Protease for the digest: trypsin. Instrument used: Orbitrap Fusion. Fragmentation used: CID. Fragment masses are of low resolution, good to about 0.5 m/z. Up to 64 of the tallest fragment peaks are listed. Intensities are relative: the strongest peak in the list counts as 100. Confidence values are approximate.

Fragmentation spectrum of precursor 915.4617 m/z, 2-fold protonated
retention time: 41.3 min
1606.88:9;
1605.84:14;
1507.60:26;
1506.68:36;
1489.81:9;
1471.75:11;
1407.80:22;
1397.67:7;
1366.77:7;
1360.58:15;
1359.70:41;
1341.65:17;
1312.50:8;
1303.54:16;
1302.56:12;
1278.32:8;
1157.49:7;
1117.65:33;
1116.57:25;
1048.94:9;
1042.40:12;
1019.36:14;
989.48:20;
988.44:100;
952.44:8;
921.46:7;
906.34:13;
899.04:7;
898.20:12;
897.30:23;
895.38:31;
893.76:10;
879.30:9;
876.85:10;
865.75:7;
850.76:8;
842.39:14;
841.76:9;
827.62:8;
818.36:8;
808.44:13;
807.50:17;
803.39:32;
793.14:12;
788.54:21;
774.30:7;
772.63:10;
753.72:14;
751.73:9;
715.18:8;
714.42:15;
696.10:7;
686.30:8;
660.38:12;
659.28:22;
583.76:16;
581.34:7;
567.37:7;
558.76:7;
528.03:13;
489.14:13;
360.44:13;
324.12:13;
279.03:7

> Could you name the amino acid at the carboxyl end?
R, arginine.

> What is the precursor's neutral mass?
That works out to 1828.909 Da: (m/z − 1.00728) × 2.

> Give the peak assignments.
988.44 [y9], 1359.70 [y12], 1506.68 [y13], 803.39 [y14++], 895.38 [b8-H2O], 1507.60 [y13 M+1], 1116.57 [y10], 659.28 [y6], 788.54 [y7], 989.48 [y9 M+1], 1341.65 [b12], 1360.58 [y12 M+1], 714.42 [b6], 1605.84 [y14], 842.39 [b7], 489.14 [y4], 324.12 [b3], 906.34 [parent-H2O++], 660.38 [y6 M+1], 1302.56 [y11], 1042.40 [b9], 1606.88 [y14 M+1], 686.30 [a6], 558.76 [y10++]

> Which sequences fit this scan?
1) SHVFGWKAEEAVENAR - firm